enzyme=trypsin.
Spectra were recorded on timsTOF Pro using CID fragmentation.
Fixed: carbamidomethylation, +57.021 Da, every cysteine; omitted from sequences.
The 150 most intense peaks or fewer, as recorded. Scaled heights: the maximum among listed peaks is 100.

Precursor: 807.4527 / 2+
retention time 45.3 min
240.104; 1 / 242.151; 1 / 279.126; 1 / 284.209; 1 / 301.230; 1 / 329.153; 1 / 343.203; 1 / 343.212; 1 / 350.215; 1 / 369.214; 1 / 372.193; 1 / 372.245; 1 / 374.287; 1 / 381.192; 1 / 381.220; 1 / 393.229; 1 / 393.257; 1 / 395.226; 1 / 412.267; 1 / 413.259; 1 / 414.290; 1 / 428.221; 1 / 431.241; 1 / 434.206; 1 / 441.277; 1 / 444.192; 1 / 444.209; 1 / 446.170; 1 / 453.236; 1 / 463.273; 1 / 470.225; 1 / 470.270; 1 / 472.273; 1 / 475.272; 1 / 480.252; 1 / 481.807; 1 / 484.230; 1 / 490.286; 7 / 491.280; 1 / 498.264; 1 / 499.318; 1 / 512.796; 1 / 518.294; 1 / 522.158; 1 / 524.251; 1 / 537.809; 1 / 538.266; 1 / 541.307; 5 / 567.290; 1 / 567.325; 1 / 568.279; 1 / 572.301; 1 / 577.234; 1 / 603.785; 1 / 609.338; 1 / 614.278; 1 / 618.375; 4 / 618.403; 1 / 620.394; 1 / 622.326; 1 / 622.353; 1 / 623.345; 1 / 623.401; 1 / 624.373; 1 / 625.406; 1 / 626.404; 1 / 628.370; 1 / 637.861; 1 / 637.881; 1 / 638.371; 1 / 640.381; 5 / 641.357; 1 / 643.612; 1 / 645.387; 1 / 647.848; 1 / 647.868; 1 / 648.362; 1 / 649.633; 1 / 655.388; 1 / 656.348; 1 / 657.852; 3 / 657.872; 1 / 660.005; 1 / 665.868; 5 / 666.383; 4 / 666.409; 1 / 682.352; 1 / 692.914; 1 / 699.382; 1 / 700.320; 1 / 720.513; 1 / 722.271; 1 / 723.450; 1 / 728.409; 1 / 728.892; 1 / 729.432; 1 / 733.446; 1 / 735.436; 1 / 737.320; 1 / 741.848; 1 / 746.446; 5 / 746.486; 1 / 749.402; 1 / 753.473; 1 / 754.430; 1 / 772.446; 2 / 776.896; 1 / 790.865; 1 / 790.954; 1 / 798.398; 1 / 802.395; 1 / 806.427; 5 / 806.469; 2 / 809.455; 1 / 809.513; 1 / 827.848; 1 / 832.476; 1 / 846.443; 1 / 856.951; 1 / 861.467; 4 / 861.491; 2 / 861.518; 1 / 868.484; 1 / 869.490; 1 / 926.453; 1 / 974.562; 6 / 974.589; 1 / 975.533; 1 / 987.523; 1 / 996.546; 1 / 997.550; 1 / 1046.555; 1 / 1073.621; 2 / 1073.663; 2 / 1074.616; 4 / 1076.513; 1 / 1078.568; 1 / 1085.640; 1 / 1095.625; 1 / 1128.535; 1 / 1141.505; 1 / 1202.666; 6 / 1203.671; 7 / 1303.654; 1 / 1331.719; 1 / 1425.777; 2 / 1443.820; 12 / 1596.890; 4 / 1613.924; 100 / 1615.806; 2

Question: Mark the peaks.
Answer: 393.229 y3 +AFR, 490.286 y4 +P, 618.375 y5 +K, 746.446 y6 +Q, 861.467 y7 +D, 431.241 y7 2+, 974.562 y8 +L, 1073.621 y9 +V, 1202.666 y10 +E, 665.868 y11 2+ +Q, 1443.820 y12 +L, 412.267 b4, 541.307 b5 +E, 640.381 b6 +V, 753.473 b7 +L, 868.484 b8 +D, 996.546 b9 +Q, 472.273 y4-H2O, 1425.777 y12-H2O, 395.226 b4-NH3, 622.353 b6-H2O, 623.345 b6-NH3, 735.436 b7-H2O, 1203.671 b11-H2O, 637.861 b12-H2O 2+, 638.371 b12-NH3 2+, 1613.924 parent, 372.193 int. DQK, 470.270 int. VLQE, 869.490 b8 M+1, 997.550 b9 M+1

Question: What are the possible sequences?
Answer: AVLQEVLDQKPAFR
ID confidence: firm
Competing matches: nothing close

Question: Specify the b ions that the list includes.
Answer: b4, b5, b6, b7, b8 and b9.

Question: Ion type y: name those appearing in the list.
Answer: y3, y4, y5, y6, y7, y8, y9, y10, y11 and y12.

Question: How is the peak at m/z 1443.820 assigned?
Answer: m/z 1443.820 represents y12, namely the last 12 residues (LQEVLDQKPAFR), charge 1+.

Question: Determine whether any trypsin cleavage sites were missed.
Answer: Missed cleavages: none.